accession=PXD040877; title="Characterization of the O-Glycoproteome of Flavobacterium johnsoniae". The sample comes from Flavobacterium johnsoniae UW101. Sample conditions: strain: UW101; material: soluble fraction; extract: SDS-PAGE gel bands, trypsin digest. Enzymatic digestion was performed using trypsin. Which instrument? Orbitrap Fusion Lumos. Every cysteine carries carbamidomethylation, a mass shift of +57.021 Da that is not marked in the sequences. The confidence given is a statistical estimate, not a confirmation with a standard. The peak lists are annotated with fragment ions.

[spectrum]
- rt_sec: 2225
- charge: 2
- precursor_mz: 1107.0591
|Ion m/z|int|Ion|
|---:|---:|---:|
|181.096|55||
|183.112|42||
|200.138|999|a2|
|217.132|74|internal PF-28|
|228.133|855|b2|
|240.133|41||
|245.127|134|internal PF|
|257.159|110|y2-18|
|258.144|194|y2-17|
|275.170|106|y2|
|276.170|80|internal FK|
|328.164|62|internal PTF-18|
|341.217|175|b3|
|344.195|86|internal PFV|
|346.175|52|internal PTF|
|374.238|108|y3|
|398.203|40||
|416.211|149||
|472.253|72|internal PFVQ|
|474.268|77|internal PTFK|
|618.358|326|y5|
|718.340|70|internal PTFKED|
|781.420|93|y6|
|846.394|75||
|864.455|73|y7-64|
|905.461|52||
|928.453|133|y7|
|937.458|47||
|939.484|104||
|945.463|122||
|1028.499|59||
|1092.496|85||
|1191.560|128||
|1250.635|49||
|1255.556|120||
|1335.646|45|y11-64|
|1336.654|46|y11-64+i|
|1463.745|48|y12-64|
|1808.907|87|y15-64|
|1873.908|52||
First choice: NIIPTFKEDQVM[+15.9949]YPFVQK
Confidence in the match: high, 90%
Error: -9.1 ppm
Intensity explained: 77%
Cleavages seen: 7 of 17
Organism: Flavobacterium johnsoniae
Precursor neutral mass: 2212.104 Da
Order not shown by the fragments: N1-I2, P4-V11, P14-F15, Q17-K18